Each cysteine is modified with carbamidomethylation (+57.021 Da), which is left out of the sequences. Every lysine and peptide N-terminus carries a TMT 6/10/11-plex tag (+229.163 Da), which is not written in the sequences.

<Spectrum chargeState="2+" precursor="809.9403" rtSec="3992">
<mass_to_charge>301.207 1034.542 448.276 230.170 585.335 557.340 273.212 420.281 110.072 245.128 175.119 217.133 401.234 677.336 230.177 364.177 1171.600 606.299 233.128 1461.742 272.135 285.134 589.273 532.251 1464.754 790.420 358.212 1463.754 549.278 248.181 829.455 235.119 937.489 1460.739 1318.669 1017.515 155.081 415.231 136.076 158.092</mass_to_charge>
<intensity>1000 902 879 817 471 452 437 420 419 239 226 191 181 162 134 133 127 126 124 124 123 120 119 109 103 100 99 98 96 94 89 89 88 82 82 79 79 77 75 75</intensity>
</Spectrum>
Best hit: AFHPFIAGPYNR
Certainty: very high
Chemical formula: C75[13C]4H112N19[15N]O17; Precursor mass error: +2.6 ppm; Protein: Vigilin (HDLBP, Q00341); Position in protein: 232-243; Residues whose order the peaks leave open: P9-N11
Peak annotations: immonium H = 110.072 | immonium Y = 136.076 | int. GP = 155.081 | y1-NH3 = 158.092 | y1 = 175.119 | int. PF-CO = 217.133 | intact tag = 230.170 | int. HP = 235.119 | int. PF = 245.128 | y2-NH3 = 272.135 | a1 = 273.212 | int. FH = 285.134 | b1 = 301.207 | int. PFI = 358.212 | a2 = 420.281 | b2 = 448.276 | y4-NH3 = 532.251 | y4 = 549.278 | a3 = 557.340 | b3 = 585.335 | y5-NH3 = 589.273 | y5 = 606.299 | y6 = 677.336 | y7 = 790.420 | b5 = 829.455 | y8 = 937.489 | y9-NH3 = 1017.515 | y9 = 1034.542 | y10 = 1171.600 | y11 = 1318.669

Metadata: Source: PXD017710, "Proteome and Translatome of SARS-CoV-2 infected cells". Sample origin: Homo sapiens. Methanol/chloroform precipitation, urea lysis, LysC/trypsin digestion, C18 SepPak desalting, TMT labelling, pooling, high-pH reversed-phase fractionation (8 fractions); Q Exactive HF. Sample details: run type: fraction series; material: cells; fraction: 8. The digesting enzyme was trypsin. Note that the data were acquired on Q Exactive HF with HCD fragmentation.